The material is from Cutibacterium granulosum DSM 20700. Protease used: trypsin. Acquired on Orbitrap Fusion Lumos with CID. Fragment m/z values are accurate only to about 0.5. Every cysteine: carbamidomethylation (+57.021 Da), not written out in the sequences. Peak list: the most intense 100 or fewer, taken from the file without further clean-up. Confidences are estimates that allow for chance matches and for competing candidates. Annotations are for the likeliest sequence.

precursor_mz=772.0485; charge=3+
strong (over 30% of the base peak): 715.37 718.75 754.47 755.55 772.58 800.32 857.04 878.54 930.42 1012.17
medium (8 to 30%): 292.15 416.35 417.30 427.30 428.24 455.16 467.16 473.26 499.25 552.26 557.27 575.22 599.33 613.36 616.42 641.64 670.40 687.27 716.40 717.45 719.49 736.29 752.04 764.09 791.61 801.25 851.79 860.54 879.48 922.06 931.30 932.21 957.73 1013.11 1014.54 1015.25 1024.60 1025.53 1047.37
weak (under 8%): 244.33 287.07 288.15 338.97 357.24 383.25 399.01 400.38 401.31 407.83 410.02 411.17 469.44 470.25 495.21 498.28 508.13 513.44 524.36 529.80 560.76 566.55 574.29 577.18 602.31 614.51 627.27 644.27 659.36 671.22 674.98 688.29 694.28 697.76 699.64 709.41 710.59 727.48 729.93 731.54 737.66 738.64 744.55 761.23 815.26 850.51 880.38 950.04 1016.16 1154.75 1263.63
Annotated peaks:
292.15,b3
427.30,y3
455.16,b4
498.28,y4
574.29,a5
599.33,y5
602.31,b5
670.40,y12++
715.37,b6
716.40,b6 isotope
718.75,y13++
791.61,y14-H2O++
800.32,y14++
857.04,y15++
878.54,b7
879.48,b7 isotope
930.42,y16++
1012.17,y17++
1025.53,y9
Interpretation: GYAYFLYPADKPISQ(deam)TAHDR
Confidence in the match: moderate, 65%
Next best: none